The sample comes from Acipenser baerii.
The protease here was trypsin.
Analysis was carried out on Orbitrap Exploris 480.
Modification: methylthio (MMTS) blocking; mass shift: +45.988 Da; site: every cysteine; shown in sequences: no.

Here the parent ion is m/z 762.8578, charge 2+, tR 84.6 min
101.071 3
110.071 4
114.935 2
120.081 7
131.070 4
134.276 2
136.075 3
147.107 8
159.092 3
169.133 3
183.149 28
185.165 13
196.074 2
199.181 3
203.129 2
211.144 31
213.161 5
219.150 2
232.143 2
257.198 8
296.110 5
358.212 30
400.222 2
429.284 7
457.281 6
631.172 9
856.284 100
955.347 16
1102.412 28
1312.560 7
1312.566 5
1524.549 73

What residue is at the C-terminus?
Lysine, i.e. K.

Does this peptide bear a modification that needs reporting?
No, nothing to report.

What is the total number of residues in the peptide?
Length: 13 residues.

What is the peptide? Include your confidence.
VIPLFVPQCGECK
Chance of being right: 99%

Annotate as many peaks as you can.
296.110: y2
631.172: y5
856.284: y7
955.347: y8
1102.412: y9
1312.560: y11
213.161: b2
185.165: a2
183.149: int(IP-CO)
211.144: int(IP)
358.212: int(PLF)
457.281: int(PLFV)
101.071: imm(Q)
120.081: imm(F)

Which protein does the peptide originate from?
S-(hydroxymethyl)glutathione dehydrogenase (AOXY_G467, A0AAD8LV31, Acipenser oxyrinchus), residues 87 to 99.

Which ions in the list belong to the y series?
y2, y5, y7, y8, y9 and y11.

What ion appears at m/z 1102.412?
Identity of m/z 1102.412: y9 - the last 9 residues (FVPQCGECK), charge 1+.

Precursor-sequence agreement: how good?
The m/z should be 762.8577 in theory, so the error is +0.1 ppm.